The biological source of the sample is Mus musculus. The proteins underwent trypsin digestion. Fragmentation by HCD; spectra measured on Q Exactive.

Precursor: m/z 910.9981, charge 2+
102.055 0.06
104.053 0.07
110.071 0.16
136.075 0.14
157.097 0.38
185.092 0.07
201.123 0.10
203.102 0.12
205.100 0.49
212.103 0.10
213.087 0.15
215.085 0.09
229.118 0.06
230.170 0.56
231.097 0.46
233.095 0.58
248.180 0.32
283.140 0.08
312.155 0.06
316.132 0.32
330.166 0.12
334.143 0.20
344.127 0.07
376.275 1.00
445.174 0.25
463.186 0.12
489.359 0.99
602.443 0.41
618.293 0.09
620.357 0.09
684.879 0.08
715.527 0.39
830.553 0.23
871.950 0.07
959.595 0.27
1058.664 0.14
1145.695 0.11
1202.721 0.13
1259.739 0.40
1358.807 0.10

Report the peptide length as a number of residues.
15 residues.

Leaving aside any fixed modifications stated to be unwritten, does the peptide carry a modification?
Yes - a TMT 6/10/11-plex tag on K15.

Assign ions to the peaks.
376.275: y(1) | 489.359: y(2) | 602.443: y(3) | 715.527: y(4) | 830.553: y(5) | 959.595: y(6) | 1058.664: y(7) | 1145.695: y(8) | 1202.721: y(9) | 1259.739: y(10) | 1358.807: y(11) | 233.095: b(2) | 334.143: b(3) | 463.186: b(4) | 215.085: b(2)-H2O | 316.132: b(3)-H2O | 445.174: b(4)-H2O | 205.100: a(2) | 157.097: int VG | 201.123: int EV-CO | 203.102: int TE-CO | 213.087: int TE-H2O | 229.118: int EV | 231.097: int TE | 312.155: int TEV-H2O | 330.166: int TEV | 102.055: E immonium | 104.053: M immonium | 230.170: cleaved tag

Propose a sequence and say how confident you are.
TMTEVGGSVEDLILK(tmt) - 99%

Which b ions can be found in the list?
b2, b3 and b4.

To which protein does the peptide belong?
Cathepsin D (Ctsd, P18242), residues 35 to 49.